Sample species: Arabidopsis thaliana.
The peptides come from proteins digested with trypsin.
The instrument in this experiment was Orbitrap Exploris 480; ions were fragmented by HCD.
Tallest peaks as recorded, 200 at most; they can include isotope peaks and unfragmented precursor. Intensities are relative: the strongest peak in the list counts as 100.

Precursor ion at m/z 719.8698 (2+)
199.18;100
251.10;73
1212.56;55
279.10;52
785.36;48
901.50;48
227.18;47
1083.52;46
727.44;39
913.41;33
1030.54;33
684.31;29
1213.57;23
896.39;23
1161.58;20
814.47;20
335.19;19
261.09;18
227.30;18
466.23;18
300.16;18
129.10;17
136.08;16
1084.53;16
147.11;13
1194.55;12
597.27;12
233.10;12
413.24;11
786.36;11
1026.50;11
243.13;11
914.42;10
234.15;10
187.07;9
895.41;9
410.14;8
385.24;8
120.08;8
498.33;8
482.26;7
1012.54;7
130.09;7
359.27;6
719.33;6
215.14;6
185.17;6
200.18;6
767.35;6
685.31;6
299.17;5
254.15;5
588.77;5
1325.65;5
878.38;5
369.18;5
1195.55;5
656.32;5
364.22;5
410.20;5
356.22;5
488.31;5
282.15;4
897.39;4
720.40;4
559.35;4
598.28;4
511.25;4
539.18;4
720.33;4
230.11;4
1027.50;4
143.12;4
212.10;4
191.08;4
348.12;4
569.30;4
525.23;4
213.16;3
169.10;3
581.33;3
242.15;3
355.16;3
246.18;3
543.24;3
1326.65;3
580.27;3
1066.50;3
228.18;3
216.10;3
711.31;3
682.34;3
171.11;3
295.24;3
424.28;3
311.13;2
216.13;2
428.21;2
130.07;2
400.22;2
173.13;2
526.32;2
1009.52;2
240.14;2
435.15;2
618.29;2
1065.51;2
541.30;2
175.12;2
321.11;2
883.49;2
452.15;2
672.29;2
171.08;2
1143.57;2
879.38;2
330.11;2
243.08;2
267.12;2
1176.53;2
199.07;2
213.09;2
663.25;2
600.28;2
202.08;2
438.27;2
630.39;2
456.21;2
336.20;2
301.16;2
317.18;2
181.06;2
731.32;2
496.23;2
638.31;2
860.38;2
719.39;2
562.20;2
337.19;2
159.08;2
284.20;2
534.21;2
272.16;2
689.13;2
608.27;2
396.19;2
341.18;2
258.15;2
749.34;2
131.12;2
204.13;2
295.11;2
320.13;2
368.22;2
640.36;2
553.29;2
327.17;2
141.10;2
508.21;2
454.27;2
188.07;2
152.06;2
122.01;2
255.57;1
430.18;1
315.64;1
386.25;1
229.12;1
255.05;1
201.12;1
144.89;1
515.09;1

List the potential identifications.
LLEGLQTSMMTSK
Match probability: 99%

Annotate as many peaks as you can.
m/z 147.11: y1
m/z 234.15: y2
m/z 335.19: y3
m/z 466.23: y4
m/z 597.27: y5
m/z 684.31: y6
m/z 785.36: y7
m/z 913.41: y8
m/z 1026.50: y9
m/z 1083.52: y10
m/z 1212.56: y11
m/z 1325.65: y12
m/z 227.18: b2
m/z 356.22: b3
m/z 413.24: b4
m/z 526.32: b5
m/z 129.10: y1-H2O
m/z 130.09: y1-NH3
m/z 216.13: y2-H2O
m/z 317.18: y3-H2O
m/z 895.41: y8-H2O
m/z 896.39: y8-NH3
m/z 1065.51: y10-H2O
m/z 1066.50: y10-NH3
m/z 1194.55: y11-H2O
m/z 199.18: a2
m/z 385.24: a4
m/z 498.33: a5
m/z 143.12: int. GL-CO
m/z 159.08: int. EG-CO
m/z 171.11: int. GL
m/z 187.07: int. EG
m/z 212.10: int. QT-H2O
m/z 215.14: int. LE-CO
m/z 230.11: int. QT
m/z 233.10: int. MT
m/z 242.15: int. LQ
m/z 243.13: int. LE
m/z 282.15: int. LEG-H2O
m/z 299.17: int. GLQ
m/z 300.16: int. LEG
m/z 320.13: int. TSM
m/z 400.22: int. GLQT
m/z 428.21: int. EGLQ
m/z 188.07: int. EG iso1
m/z 200.18: a2 iso1
m/z 228.18: b2 iso1
m/z 301.16: int. LEG iso1
m/z 336.20: y3 iso1
m/z 386.25: a4 iso1
m/z 598.28: y5 iso1
m/z 685.31: y6 iso1
m/z 786.36: y7 iso1
m/z 897.39: y8-NH3 iso1
m/z 914.42: y8 iso1
m/z 1027.50: y9 iso1
m/z 1084.53: y10 iso1
m/z 1195.55: y11-H2O iso1
m/z 1213.57: y11 iso1
m/z 1326.65: y12 iso1